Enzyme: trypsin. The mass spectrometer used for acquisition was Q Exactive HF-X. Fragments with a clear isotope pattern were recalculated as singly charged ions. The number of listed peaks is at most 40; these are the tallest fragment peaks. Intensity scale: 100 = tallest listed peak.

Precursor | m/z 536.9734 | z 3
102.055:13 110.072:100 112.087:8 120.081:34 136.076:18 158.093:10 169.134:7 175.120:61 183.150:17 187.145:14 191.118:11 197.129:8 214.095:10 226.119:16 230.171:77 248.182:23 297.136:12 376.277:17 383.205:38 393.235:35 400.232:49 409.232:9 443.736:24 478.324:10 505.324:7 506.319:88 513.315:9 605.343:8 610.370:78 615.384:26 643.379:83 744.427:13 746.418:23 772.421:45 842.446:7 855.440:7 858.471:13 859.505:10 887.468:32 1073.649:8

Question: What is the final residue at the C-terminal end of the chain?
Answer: The residue is arginine (R).

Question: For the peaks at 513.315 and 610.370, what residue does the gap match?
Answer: The spacing of 97.055 matches proline (P), whose residue mass is 97.053.

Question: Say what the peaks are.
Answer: 175.120 (y1 +R) | 400.232 (y3 +PQ) | 513.315 (y4 +I) | 610.370 (y5 +P) | 393.235 (b1 +(tmt)-Y) | 506.319 (b2 +L) | 643.379 (b3 +H) | 772.421 (b4 +E) | 443.736 (b5(2+) +N) | 605.343 (b8(2+) +LPI) | 158.093 (y1-NH3) | 383.205 (y3-NH3) | 478.324 (a2) | 615.384 (a3) | 744.427 (a4) | 226.119 (internal PQ) | 102.055 (imm. E) | 110.072 (imm. H) | 112.087 (imm. R-NH3) | 136.076 (imm. Y) | 230.171 (whole tag)

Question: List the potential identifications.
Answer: (tmt)-YLHENLPIPQR
Estimated confidence: very strong, 99%

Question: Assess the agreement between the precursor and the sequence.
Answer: Using the theoretical m/z of 536.9735, one obtains an error of -0.2 ppm.

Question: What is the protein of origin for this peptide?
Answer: Delta-1-pyrroline-5-carboxylate synthase (ALDH18A1, P54886), residues 782 to 792.